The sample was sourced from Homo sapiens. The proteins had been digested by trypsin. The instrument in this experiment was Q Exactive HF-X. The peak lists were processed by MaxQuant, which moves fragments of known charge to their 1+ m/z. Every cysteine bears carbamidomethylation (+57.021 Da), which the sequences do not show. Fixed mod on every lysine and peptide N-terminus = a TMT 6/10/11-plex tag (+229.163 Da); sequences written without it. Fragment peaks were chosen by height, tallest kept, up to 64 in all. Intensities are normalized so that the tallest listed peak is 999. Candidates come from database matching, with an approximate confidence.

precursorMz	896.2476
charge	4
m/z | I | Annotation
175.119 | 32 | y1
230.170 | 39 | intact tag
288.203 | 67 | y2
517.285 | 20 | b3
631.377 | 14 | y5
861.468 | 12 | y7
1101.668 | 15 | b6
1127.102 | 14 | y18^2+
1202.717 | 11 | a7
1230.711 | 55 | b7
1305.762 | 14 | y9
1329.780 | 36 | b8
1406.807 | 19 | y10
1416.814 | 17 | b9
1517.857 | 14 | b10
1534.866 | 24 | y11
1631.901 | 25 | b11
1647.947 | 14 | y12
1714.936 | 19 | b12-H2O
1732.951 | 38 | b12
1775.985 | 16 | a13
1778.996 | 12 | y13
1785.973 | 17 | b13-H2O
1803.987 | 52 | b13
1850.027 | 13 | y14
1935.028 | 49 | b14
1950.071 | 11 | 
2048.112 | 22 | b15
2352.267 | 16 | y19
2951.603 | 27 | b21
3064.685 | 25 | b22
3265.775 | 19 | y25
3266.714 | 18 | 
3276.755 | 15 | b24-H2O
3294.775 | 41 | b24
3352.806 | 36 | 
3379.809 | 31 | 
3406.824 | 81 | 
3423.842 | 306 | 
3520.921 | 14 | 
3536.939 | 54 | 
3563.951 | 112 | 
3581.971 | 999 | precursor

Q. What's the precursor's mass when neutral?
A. 3580.961 Da, which is the difference m/z − 1.00728 multiplied by 4.

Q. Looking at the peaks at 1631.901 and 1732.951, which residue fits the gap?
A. For a gap of 101.050, the match is threonine (T), with residue mass 101.048.

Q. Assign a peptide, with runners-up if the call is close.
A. SAELNKEVSTNTAMIQTSKTEITELR (high, 99%)

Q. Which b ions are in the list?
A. b3, b6, b7, b8, b9, b10, b11, b12, b13, b14, b15, b21, b22 and b24.

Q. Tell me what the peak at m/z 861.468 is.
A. That peak, m/z 861.468, is y7: the last 7 residues (TEITELR), charge 1+.

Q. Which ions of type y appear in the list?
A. y1, y2, y5, y7, y9, y10, y11, y12, y13, y14, y18, y19 and y25.

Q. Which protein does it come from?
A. Keratin, type I cytoskeletal 13 (KRT13, P13646), residues 300 to 325.